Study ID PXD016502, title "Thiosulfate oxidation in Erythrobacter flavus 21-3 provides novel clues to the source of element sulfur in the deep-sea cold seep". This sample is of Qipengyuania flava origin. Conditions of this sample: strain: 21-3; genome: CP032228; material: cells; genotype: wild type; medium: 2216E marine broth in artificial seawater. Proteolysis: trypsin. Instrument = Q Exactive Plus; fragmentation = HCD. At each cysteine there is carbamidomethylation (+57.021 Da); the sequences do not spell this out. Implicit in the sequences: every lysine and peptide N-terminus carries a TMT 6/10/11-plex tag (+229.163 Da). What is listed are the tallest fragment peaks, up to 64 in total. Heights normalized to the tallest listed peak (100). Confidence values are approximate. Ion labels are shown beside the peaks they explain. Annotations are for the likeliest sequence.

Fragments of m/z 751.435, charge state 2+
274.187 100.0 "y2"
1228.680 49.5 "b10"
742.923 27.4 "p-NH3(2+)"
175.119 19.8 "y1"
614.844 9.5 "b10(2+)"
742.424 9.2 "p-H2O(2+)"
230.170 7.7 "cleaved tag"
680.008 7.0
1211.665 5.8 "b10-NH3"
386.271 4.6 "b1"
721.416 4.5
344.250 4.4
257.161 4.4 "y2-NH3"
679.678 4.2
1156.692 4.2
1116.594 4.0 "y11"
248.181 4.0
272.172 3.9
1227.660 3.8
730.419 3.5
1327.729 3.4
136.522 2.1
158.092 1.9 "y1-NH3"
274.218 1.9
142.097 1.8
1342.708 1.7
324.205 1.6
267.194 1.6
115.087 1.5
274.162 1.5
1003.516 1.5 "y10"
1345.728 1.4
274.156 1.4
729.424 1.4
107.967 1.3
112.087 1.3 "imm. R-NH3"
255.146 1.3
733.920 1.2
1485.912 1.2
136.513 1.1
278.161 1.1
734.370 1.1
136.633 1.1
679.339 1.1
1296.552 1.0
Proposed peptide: RLGAQVSATDVR, probable, 90%
Matched intensity: 77% | Bond coverage: 4 of 11 | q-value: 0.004